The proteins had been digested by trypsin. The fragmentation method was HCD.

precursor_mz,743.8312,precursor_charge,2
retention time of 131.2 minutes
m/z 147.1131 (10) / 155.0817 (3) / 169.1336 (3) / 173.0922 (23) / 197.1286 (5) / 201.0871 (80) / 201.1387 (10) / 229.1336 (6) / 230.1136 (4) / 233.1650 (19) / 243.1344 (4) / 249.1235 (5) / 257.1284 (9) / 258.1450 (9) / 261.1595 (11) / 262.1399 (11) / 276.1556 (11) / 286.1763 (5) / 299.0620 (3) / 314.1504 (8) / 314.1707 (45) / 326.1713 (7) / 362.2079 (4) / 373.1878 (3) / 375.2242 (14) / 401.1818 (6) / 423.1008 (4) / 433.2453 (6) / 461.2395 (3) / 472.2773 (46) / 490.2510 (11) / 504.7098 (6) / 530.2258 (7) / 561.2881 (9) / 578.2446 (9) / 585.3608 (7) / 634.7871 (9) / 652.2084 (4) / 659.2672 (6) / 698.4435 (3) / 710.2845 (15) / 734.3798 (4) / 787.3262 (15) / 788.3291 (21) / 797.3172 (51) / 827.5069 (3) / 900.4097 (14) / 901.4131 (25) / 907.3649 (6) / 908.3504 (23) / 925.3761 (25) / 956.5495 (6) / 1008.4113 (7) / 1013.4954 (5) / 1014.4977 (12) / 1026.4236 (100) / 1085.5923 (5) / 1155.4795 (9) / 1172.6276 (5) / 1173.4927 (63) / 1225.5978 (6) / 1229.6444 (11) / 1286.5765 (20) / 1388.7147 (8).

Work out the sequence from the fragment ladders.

A precursor at m/z 743.8312 with charge 2+ means a neutral mass of 1485.648 Da.

The y series goes from the C-terminus, and its starting value is water plus a proton (19.018):
y1 147.1131: +128.0953 = K
y2 262.1399: +115.0268 = D
y3 375.2242: +113.0843 = L/I
y4 490.2510: +115.0268 = D
y5 561.2881: +71.0371 = A
y6 710.2845: +148.9964 = C(+45.99)
y7 797.3172: +87.0327 = S
y8 925.3761: +128.0589 = Q
y9 1026.4236: +101.0475 = T
y10 1173.4927: +147.0691 = F
y11 1286.5765: +113.0838 = L/I
Remaining mass between the last y ion and MH+: 200.08 = tentatively A + E, order unknown

Stepping through the b ions from the N-terminus, beginning from a proton (1.007):
b2 201.0871: +200.0798 = tentatively A + E, order unknown
b3 314.1707: +113.0836 = L/I
b4 461.2395: +147.0688 = F

The steps fix {200.0798}LFTQSC[Methylthio]ADLDK, where a mass stands for residues that they leave open. L is written for L/I.

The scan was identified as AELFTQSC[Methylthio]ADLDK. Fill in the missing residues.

- AE: calculated 200.080, observed 200.0798
Its calculated mass is 1485.648 Da, and the precursor gives 1485.648.

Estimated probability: 0.99
Fragment ions: y1 at 147.1131, y2 at 262.1399, y3 at 375.2242, y4 at 490.2510, y5 at 561.2881, y6 at 710.2845, y7 at 797.3172, y8 at 925.3761, y9 at 1026.4236, y10 at 1173.4927, y11 at 1286.5765, b2 at 201.0871, b3 at 314.1707, b4 at 461.2395, y8-H2O at 907.3649, y9-H2O at 1008.4113, y9-H2O²⁺ at 504.7098, y10-H2O at 1155.4795, y10-H2O²⁺ at 578.2446, y11-H2O²⁺ at 634.7871, a2 at 173.0922, a3 at 286.1763, a4 at 433.2453, int TQ at 230.1136, int LF-CO at 233.1650, int EL at 243.1344, int FT at 249.1235, int LF at 261.1595, int LFT at 362.2079, int SC[Methylthio]AD at 423.1008